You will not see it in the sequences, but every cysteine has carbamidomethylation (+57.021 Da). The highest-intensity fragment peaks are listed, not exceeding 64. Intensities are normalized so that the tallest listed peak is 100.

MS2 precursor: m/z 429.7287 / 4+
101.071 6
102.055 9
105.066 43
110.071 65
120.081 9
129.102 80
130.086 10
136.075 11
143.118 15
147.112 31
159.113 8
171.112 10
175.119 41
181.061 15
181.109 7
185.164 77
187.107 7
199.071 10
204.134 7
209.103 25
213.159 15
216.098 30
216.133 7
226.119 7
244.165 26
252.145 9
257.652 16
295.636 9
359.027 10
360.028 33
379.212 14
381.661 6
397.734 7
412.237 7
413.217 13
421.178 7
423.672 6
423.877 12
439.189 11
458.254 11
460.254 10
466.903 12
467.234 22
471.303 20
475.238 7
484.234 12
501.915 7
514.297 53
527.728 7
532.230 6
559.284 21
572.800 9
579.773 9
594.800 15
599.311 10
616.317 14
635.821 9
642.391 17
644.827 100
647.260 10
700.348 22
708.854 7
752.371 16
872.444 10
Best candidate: IVSQGSGSKDDKPLER, 99%
Modified residues: none | Intensity explained: 38% | Taxon: Marchantia polymorpha | Stretches of unproven order: I1-V2, G7-K9, P13-E15
Fragment ions:
101.071 6 Imm-Q
102.055 9 Imm-E
105.066 43 ?
110.071 65 ?
120.081 9 ?
129.102 80 ?
130.086 10 ?
136.075 11 ?
143.118 15 ?
147.112 31 ?
159.113 8 ?
171.112 10 ?
175.119 41 y1
181.061 15 ?
181.109 7 ?
185.164 77 a2
187.107 7 ?
199.071 10 ?
204.134 7 ?
209.103 25 ?
213.159 15 b2
216.098 30 ?
216.133 7 ?
226.119 7 ?
244.165 26 ?
252.145 9 ?
257.652 16 y4^2+
295.636 9 ?
359.027 10 ?
360.028 33 ?
379.212 14 y6^2+
381.661 6 ?
397.734 7 ?
412.237 7 ?
413.217 13 ?
421.178 7 ?
423.672 6 ?
423.877 12 ?
439.189 11 ?
458.254 11 ?
460.254 10 ?
466.903 12 ?
467.234 22 ?
471.303 20 ?
475.238 7 ?
484.234 12 ?
501.915 7 y14^3+
514.297 53 y4
527.728 7 ?
532.230 6 ?
559.284 21 ?
572.800 9 y10^2+
579.773 9 ?
594.800 15 ?
599.311 10 ?
616.317 14 y11^2+
635.821 9 y12-H2O^2+
642.391 17 y5
644.827 100 y12^2+
647.260 10 ?
700.348 22 y13-NH3^2+
708.854 7 y13^2+
752.371 16 y14^2+
872.444 10 y7

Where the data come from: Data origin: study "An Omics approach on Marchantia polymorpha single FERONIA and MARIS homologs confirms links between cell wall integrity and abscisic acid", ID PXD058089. The sample was taken from Marchantia polymorpha. Experimental condition: run type: fraction series; material: thallus with rhizoids; pooled conditions: Tak-1, Tak-2, Mpfer-1, Mpmri-1; extract: strong cation exchange fractionation; fraction: SCX fraction 8. Proteins were proteolysed with trypsin. The peptide ions were fragmented by HCD; the mass spectrometer was Q Exactive Plus.